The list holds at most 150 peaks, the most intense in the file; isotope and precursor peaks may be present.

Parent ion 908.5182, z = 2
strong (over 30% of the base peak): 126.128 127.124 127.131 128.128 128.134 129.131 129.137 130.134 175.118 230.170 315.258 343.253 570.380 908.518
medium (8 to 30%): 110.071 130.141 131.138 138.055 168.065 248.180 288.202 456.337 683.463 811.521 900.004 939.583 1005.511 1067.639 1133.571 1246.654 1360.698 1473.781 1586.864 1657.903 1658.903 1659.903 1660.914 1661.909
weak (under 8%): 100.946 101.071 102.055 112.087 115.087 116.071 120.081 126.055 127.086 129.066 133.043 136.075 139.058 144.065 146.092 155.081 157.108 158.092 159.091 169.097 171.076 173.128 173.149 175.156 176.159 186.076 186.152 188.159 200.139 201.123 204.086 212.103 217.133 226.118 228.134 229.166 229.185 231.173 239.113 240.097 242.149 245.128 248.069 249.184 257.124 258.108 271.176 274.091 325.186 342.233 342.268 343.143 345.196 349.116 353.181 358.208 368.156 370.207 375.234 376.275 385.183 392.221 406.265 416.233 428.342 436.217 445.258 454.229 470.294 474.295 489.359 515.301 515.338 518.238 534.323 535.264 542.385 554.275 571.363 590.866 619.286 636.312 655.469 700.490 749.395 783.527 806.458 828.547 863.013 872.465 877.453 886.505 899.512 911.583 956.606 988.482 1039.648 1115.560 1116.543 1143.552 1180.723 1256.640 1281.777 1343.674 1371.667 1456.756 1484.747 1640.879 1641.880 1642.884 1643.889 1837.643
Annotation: [(175.118, "y(1) +R"), (288.202, "y(2) +L"), (375.234, "y(3) +S"), (535.264, "y(4) +C[Carbamidomethyl]"), (636.312, "y(5) +T"), (749.395, "y(6) +L"), (877.453, "y(7) +Q"), (1005.511, "y(8) +Q"), (1133.571, "y(9) +Q"), (1246.654, "y(10) +I"), (1360.698, "y(11) +N"), (1473.781, "y(12) +L"), (343.253, "b(1) +[TMT6plex]-L"), (456.337, "b(2) +L"), (570.380, "b(3) +N"), (683.463, "b(4) +I"), (811.521, "b(5) +Q"), (939.583, "b(6) +Q"), (1067.639, "b(7) +Q"), (1180.723, "b(8) +L"), (1281.777, "b(9) +T"), (157.108, "y(1)-H2O"), (158.092, "y(1)-NH3"), (271.176, "y(2)-NH3"), (358.208, "y(3)-NH3"), (518.238, "y(4)-NH3"), (619.286, "y(5)-NH3"), (988.482, "y(8)-NH3"), (1115.560, "y(9)-H2O"), (1116.543, "y(9)-NH3"), (1343.674, "y(11)-NH3"), (1456.756, "y(12)-NH3"), (315.258, "a(1)"), (428.342, "a(2)"), (542.385, "a(3)"), (655.469, "a(4)"), (783.527, "a(5)"), (911.583, "a(6)"), (1039.648, "a(7)"), (899.512, "p-H2O++"), (900.004, "p-NH3++"), (908.518, "p++"), (173.128, "int. SL-CO"), (200.139, "int. LN-CO"), (201.123, "int. SL"), (228.134, "int. LN"), (242.149, "int. IQ"), (248.069, "int. C[Carbamidomethyl]S"), (257.124, "int. QQ"), (349.116, "int. TC[Carbamidomethyl]S"), (370.207, "int. IQQ"), (385.183, "int. QQQ"), (101.071, "Imm-Q"), (112.087, "Imm-R-NH3"), (133.043, "Imm-C(cam)"), (230.170, "intact tag"), (126.128, "tag reporter"), (127.124, "tag reporter"), (127.131, "tag reporter"), (128.128, "tag reporter"), (128.134, "tag reporter"), (129.131, "tag reporter"), (129.137, "tag reporter"), (130.134, "tag reporter"), (130.141, "tag reporter"), (131.138, "tag reporter"), (231.173, "intact tag isotope")]
Interpretation: [TMT6plex]-LLNIQQQLTC[Carbamidomethyl]SLR, probability 0.99
Modified residues: a TMT 6/10/11-plex tag on the N-terminus and carbamidomethylation on C10; Formula: C75[13C]4H139N22[15N]O23S; Precursor error: -1.2 ppm; Explained intensity: 75%; Cleavages seen: 12 of 12; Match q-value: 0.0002; From protein: Cytospin-B (Specc1, Q5SXY1); Location: 483-495; Taxon: Mus musculus; Order taken from the database: none

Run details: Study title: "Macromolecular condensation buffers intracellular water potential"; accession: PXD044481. The sample was obtained from Mus musculus. The sample: material: primary lung fibroblasts; tmt channels: control, hypoosmotic, hyperosmotic, low temperature, high temperature (duplicates) mixed in one run. The sample was digested using trypsin. Acquisition details: instrument Q Exactive, fragmentation HCD.